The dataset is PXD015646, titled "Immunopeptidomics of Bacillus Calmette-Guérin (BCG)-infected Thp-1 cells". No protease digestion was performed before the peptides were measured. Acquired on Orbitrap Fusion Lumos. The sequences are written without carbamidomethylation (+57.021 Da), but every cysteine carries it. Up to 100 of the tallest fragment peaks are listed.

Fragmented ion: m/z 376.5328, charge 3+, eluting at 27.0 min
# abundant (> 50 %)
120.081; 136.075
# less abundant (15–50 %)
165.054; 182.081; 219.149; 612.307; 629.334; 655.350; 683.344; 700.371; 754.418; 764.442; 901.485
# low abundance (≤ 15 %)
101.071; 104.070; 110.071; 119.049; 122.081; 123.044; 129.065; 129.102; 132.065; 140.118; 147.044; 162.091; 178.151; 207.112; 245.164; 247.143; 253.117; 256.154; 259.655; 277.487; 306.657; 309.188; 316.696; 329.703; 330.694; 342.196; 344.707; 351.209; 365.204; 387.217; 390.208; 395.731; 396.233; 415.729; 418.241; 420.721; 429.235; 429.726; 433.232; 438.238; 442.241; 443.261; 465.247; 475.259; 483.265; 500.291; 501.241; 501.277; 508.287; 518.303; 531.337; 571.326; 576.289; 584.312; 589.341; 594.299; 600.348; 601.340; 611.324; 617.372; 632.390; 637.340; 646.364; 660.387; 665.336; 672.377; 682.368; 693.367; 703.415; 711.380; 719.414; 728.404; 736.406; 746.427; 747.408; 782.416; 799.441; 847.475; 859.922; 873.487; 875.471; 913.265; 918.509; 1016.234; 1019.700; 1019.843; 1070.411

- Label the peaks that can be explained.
    182.08 y1
  253.12 y2
  247.14 b2
  531.34 b4
  660.39 b5
  330.69 b5++
  747.41 b6
  875.47 b7
  438.24 b7++
  365.20 b6-H2O++
  429.24 b7-H2O++
  429.73 b7-NH3++
  465.25 b8-NH3++
  219.15 a2
  632.39 a5
  719.41 a6
  847.48 a7
  501.24 RESQ internal
  501.28 KRES internal
  101.07 immonium Q
  120.08 immonium F
  136.08 immonium Y

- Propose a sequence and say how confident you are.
  1. FVKRESQAY: very strong

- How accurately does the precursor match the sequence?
  The calculated m/z equals 376.5330; accordingly, the error equals -0.5 ppm.

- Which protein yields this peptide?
  Secernin-2 (SCRN2, Q96FV2, Homo sapiens), residues 416 to 424.

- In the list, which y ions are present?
  y1 and y2.